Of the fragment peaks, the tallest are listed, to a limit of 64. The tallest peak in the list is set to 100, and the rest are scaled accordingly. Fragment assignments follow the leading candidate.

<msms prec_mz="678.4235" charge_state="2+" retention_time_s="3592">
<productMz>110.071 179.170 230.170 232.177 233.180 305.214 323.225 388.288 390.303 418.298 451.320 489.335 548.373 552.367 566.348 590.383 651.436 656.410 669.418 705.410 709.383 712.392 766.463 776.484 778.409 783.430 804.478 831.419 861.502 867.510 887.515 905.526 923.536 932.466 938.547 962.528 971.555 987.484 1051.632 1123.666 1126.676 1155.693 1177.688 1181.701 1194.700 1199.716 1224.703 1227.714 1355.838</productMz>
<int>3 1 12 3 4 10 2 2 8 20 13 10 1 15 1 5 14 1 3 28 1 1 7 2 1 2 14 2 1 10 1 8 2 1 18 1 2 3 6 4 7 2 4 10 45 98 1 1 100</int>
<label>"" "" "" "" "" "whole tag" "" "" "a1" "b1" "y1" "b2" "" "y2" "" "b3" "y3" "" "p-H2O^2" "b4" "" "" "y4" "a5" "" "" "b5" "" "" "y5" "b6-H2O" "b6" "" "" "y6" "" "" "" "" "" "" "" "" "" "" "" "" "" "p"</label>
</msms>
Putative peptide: (+304.21)-LATDVTK(+304.21)
Confidence in the match: 99%
Formula: C48[13C]14H108N10[15N]4O18 | Theoretical neutral mass: 1354.8317 Da | Precursor mass error: +0.5 ppm | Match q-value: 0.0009 | Protein match: Albumin (Alb, P02770) | Protein positions: 258-264 | Measured neutral mass: 1354.832 Da

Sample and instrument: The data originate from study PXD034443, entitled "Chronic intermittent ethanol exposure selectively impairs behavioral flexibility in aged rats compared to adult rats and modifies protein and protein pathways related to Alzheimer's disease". Sample source (organism): Rattus norvegicus. Peptides were produced with trypsin as the protease. The peptides were measured on Q Exactive HF.